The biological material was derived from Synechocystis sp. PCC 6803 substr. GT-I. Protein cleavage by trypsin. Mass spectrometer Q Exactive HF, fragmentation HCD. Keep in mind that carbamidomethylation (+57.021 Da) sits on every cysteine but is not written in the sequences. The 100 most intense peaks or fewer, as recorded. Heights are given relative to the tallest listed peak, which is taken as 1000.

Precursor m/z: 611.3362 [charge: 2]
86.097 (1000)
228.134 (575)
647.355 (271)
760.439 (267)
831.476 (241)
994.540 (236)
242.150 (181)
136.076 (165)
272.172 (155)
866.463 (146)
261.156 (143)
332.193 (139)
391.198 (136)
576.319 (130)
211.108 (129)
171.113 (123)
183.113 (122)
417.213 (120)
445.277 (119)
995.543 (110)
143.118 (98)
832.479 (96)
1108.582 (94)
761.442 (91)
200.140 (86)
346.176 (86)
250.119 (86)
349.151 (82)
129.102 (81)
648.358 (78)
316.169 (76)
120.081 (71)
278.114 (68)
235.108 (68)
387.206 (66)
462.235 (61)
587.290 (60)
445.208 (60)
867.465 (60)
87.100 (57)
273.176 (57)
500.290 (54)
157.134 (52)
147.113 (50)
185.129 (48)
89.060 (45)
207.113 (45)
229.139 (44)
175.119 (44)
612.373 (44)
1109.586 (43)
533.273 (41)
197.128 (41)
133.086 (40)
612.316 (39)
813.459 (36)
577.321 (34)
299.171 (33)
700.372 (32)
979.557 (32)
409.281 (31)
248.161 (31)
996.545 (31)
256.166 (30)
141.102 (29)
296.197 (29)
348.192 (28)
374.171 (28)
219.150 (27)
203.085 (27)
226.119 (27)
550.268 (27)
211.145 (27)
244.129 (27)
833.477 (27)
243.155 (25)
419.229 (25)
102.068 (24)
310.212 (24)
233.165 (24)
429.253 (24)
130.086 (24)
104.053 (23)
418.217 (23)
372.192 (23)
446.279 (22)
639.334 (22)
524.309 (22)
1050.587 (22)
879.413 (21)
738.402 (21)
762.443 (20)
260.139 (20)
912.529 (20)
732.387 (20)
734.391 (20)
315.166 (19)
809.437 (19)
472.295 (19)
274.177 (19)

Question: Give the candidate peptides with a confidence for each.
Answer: {"INYALAMLANK": "secure"}

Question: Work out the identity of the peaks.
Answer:
- 147.113: y1
- 261.156: y2
- 332.193: y3
- 445.277: y4
- 576.319: y5
- 647.355: y6
- 760.439: y7
- 831.476: y8
- 994.540: y9
- 1108.582: y10
- 228.134: b2
- 391.198: b3
- 462.235: b4
- 129.102: y1-18
- 130.086: y1-17
- 244.129: y2-17
- 315.166: y3-17
- 211.108: b2-17
- 374.171: b3-17
- 445.208: b4-17
- 200.140: a2
- 157.134: internal AL-28
- 185.129: internal AL
- 203.085: internal AM
- 207.113: internal YA-28
- 235.108: internal YA
- 250.119: internal NY-28
- 256.166: internal ALA
- 278.114: internal NY
- 299.171: internal LAN
- 316.169: internal LAM
- 348.192: internal YAL
- 349.151: internal NYA
- 387.206: internal ALAM
- 419.229: internal YALA
- 429.253: internal LAML
- 86.097: imm. L/I
- 104.053: imm. M
- 136.076: imm. Y
- 87.100: imm. L/I iso1
- 229.139: b2 iso1
- 446.279: y4 iso1
- 577.321: y5 iso1
- 648.358: y6 iso1
- 761.442: y7 iso1
- 762.443: y7 iso2
- 832.479: y8 iso1
- 833.477: y8 iso2
- 995.543: y9 iso1
- 996.545: y9 iso2
- 1109.586: y10 iso1

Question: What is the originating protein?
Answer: Sll1979 protein (sll1979, P73921), residues 81 to 91.

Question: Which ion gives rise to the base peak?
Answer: Ion imm. L/I is the peak at m/z 86.097: the immonium ion of leucine or isoleucine.